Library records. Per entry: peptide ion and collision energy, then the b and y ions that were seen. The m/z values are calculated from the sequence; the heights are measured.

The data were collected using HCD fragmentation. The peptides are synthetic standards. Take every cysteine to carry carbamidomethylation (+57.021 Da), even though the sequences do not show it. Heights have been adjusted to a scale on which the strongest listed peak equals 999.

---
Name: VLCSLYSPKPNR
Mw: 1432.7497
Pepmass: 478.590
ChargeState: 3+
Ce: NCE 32
ms2:
  175.119: 140  # y1
  213.160: 270  # b2
  257.658: 20  # y4^2
  289.162: 10  # y2
  306.185: 140  # y5^2
  349.701: 220  # y6^2
  373.190: 40  # b3
  386.215: 549  # y3
  431.233: 190  # y7^2
  487.775: 220  # y8^2
  514.310: 80  # y4
  531.291: 559  # y9^2
  611.306: 709  # y10^2
  611.362: 749  # y5
  667.848: 290  # y11^2
  698.394: 999  # y6
  861.458: 869  # y7
  974.542: 260  # y8
  1061.574: 220  # y9
  1221.604: 20  # y10

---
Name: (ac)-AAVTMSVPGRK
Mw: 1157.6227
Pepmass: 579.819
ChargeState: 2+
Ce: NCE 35
ms2:
  147.113: 160  # y1
  185.092: 450  # b2
  284.160: 380  # b3
  303.214: 50  # y2
  385.208: 310  # b4
  438.242: 110  # y8^2
  457.288: 729  # y4
  523.295: 60  # y10^2
  556.357: 150  # y5
  643.389: 639  # y6
  702.349: 390  # b7
  774.429: 460  # y7
  875.477: 999  # y8
  974.545: 80  # y9

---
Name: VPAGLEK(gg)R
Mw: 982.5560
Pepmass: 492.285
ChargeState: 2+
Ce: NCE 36
ms2:
  175.119: 80  # y1
  197.128: 90  # b2
  268.166: 10  # b3
  325.187: 10  # b4
  330.195: 10  # y4^2
  358.706: 10  # y5^2
  394.225: 20  # y6^2
  417.257: 180  # y2
  442.751: 430  # y7^2
  546.299: 160  # y3
  659.383: 100  # y4
  716.405: 749  # y5
  787.442: 999  # y6
  884.495: 220  # y7

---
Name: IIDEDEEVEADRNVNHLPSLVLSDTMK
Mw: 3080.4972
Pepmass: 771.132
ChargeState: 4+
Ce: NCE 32
ms2:
  147.113: 90  # y1
  227.175: 240  # b2
  278.153: 40  # y2
  342.202: 70  # b3
  379.201: 80  # y3
  471.245: 10  # b4
  494.228: 40  # y4
  545.794: 130  # y10^2
  581.260: 130  # y5
  586.272: 10  # b5
  602.336: 20  # y11^2
  670.866: 10  # y12^2
  694.344: 160  # y6
  793.412: 90  # y7
  832.751: 10  # y22^3
  834.422: 10  # b22^3
  871.094: 20  # y23^3
  906.496: 60  # y8
  912.493: 30  # y16^2
  914.108: 10  # y24^3
  939.927: 90  # b16^2
  952.450: 160  # y25^3
  970.007: 10  # y17^2
  990.145: 40  # y26^3
  993.529: 80  # y9
  996.469: 20  # b17^2
  1005.525: 50  # y18^2
  1070.047: 70  # y19^2
  1090.581: 999  # y10
  1119.581: 60  # y20^2
  1184.102: 20  # y21^2
  1203.665: 50  # y11
  1340.724: 10  # y12
  1741.787: 20  # b15

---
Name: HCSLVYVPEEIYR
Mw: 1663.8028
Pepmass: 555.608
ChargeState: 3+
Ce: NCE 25
ms2:
  175.119: 10  # y1
  298.097: 20  # b2
  299.144: 20  # b5^2
  338.182: 10  # y2
  380.676: 70  # b6^2
  403.706: 939  # y6^2
  430.210: 20  # b7^2
  451.266: 30  # y3
  453.240: 50  # y7^2
  498.213: 50  # b4
  580.309: 90  # y4
  597.281: 400  # b5
  709.352: 80  # y5
  760.345: 629  # b6
  806.404: 999  # y6
  859.413: 200  # b7
  905.473: 30  # y7
  1068.536: 20  # y8